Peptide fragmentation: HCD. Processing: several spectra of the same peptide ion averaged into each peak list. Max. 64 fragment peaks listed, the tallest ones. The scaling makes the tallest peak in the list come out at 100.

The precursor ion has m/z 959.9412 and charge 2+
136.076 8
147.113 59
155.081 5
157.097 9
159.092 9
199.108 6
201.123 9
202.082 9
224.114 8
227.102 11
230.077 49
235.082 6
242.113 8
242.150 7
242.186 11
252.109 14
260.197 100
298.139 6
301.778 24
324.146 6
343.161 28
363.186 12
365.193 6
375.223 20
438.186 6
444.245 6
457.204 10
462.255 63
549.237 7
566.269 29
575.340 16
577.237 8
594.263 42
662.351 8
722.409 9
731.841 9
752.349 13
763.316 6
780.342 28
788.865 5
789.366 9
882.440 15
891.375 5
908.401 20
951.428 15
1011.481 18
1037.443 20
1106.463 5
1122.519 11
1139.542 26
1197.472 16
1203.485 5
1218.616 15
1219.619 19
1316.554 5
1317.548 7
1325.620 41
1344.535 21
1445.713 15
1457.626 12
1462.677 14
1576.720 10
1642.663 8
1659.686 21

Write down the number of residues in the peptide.
15 residues in total.

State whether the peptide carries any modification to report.
Yep: carbamidomethylation on C9.

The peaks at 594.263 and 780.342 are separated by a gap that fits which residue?
Observed 186.079, residue mass 186.079, matched to tryptophan (W).

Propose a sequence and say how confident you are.
NDINHWQEC[Carbamidomethyl]FISDLK
Certainty: firm, 99%

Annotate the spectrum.
y1+ = 147.113, Imm-W = 159.092, int(IS) = 201.123, a2+ = 202.082, int(NH-CO) = 224.114, b2+ = 230.077, y2-H2O+ = 242.186, int(NH) = 252.109, y2+ = 260.197, int(HW) = 324.146, b3+ = 343.161, int(INH) = 365.193, y3+ = 375.223, int(NHW) = 438.186, y4-H2O+ = 444.245, b4+ = 457.204, y4+ = 462.255, a5+ = 566.269, y5+ = 575.340, b5-NH3+ = 577.237, b5+ = 594.263, y6+ = 722.409, y11++ = 731.841, a6+ = 752.349, b6-NH3+ = 763.316, b6+ = 780.342, y12++ = 788.865, y12++ 13C = 789.366, y7+ = 882.440, b7-NH3+ = 891.375, b7+ = 908.401, precursor-NH3++ = 951.428, y8+ = 1011.481, b8+ = 1037.443, y9-NH3+ = 1122.519, y9+ = 1139.542, b9+ = 1197.472, a10+ = 1316.554, a10+ 13C = 1317.548, y10+ = 1325.620, b10+ = 1344.535, b11+ = 1457.626, y11+ = 1462.677, y12+ = 1576.720, b13-NH3+ = 1642.663, b13+ = 1659.686

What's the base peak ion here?
That peak, m/z 260.197, is y2+: the last 2 residues (LK), charge 1+.